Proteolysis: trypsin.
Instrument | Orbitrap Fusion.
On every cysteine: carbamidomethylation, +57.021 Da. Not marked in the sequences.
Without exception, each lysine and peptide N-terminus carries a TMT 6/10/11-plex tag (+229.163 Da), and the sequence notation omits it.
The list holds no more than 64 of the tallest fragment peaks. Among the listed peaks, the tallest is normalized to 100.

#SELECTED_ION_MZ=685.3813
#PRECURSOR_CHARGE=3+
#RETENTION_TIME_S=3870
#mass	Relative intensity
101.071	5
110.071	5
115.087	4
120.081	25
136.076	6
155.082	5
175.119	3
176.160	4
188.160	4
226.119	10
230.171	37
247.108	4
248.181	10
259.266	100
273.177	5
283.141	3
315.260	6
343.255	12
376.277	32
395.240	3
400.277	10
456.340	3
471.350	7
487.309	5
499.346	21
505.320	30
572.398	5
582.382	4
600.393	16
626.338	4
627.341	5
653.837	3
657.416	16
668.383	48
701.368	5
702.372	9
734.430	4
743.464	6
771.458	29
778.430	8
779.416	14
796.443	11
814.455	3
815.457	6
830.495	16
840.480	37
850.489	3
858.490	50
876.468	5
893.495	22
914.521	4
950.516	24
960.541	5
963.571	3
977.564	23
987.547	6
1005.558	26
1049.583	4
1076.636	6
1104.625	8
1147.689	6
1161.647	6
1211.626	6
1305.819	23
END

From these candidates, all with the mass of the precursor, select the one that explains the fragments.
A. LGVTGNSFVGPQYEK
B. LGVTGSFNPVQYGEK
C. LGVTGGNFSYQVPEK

Answer: A, LGVTGNSFVGPQYEK. Matched b and y fragment ions: 17 for A, 9 for B and 7 for C.

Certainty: 99%
Peak labels: Imm-Q at 101.07 | Imm-F at 120.08 | Imm-Y at 136.08 | internal GP at 155.08 | internal PQ at 226.12 | tag ion at 230.17 | internal GPQ at 283.14 | a1 at 315.26 | b1 at 343.26 | y1 at 376.28 | b2 at 400.28 | a3 at 471.35 | y2-H2O at 487.31 | b3 at 499.35 | y2 at 505.32 | a4 at 572.40 | b4-H2O at 582.38 | b4 at 600.39 | b5 at 657.42 | y3 at 668.38 | a6 at 743.46 | b6 at 771.46 | y4-H2O at 778.43 | y4-NH3 at 779.42 | y4 at 796.44 | a7 at 830.50 | b7-H2O at 840.48 | b7 at 858.49 | y5-NH3 at 876.47 | y5 at 893.50 | y6 at 950.52 | a8 at 977.56 | b8-H2O at 987.55 | b8 at 1005.56 | y7 at 1049.58 | a9 at 1076.64 | b9 at 1104.63 | b10 at 1161.65